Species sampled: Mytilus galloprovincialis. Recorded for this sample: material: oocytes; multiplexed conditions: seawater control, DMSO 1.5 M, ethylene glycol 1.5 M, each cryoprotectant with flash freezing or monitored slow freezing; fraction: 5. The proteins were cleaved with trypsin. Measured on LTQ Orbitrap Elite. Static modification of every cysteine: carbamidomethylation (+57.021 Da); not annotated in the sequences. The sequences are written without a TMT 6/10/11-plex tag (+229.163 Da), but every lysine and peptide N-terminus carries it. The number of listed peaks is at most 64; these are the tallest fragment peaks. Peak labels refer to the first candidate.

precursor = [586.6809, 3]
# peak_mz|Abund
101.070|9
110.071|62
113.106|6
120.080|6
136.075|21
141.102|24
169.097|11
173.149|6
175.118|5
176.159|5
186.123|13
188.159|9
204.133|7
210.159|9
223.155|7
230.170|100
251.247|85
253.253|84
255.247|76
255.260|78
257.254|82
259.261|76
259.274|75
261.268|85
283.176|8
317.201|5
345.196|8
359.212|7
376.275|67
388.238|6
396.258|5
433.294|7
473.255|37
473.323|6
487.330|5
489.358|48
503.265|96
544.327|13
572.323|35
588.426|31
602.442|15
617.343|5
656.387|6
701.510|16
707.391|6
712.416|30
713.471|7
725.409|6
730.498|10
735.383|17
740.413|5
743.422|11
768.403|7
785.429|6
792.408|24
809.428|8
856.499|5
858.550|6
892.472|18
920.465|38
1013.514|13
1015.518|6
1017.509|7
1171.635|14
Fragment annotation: y1 +K (376.28); y2 +I (489.36); y3 +V (588.43); y4 +L (701.51); b1 +D (345.20); b2 +Q (473.26); b3 +V (572.32); b4 +Y (735.38); b5 +G (792.41); b6 +Q (920.47); a1 (317.20); a3 (544.33); a4 (707.39); a6 (892.47); immonium Q (101.07); immonium H (110.07); immonium Y (136.08); intact tag (230.17)
Top candidate: DQVYGQHLVIK (0.99)
Elemental formula: C75[13C]8H134N18[15N]2O21; Theoretical neutral mass: 1757.0241 Da; Mass error: -1.9 ppm; Intensity explained: 34%; Cleavages seen: 10 of 10; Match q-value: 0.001; Source protein: Torsin (MGAL_10B059526, A0A8B6F5U3); Organism: Mytilus galloprovincialis; Neutral mass: 1757.021 Da; Order taken from the database: none